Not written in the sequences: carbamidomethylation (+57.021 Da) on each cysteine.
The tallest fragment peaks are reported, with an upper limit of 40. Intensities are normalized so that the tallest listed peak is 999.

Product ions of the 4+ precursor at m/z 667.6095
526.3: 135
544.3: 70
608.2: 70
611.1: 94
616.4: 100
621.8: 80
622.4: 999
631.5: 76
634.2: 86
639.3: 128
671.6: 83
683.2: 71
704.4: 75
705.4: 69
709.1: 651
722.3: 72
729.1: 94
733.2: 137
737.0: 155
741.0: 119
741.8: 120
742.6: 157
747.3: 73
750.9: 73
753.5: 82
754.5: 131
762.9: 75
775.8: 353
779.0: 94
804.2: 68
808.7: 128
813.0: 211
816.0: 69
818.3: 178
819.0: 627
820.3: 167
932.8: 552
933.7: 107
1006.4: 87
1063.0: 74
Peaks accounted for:
y12++: 762.9
y13++ +N: 820.3
y15++ +PQ: 932.8
y15+++: 622.4
y16++ +F: 1006.4
y17+++ +I: 709.1
y19+++ +TV: 775.8
b5: 544.3
b5-H2O: 526.3
b6-H2O: 639.3
Suggested sequence: DVETVIFPQNM(ox)YLITTRQQVKK
Match probability: 90%
Chemical formula: C119H195N31O36S | Calculated mass: 2666.4102 Da | Cleavages seen: 6 of 21 | Protein match: Triosephosphate isomerase (tpi1, P07669) | Protein's organism: Schizosaccharomyces pombe | Observed mass: 2666.409 Da | Order not fixed by the main ion series: D1-E3, T4-V5, P8-Q9, M11-K22

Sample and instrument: Species: Schizosaccharomyces pombe OY26. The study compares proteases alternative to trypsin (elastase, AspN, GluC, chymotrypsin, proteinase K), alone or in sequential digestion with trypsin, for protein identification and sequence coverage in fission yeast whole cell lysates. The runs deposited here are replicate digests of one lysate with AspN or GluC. Sample conditions: strain: oy26; material: whole cell lysate; extract: in-gel digest with AspN. The digesting enzyme was Asp-N. Acquisition: CID on LTQ Orbitrap Elite. The fragment scans are low resolution (about ±0.5 m/z).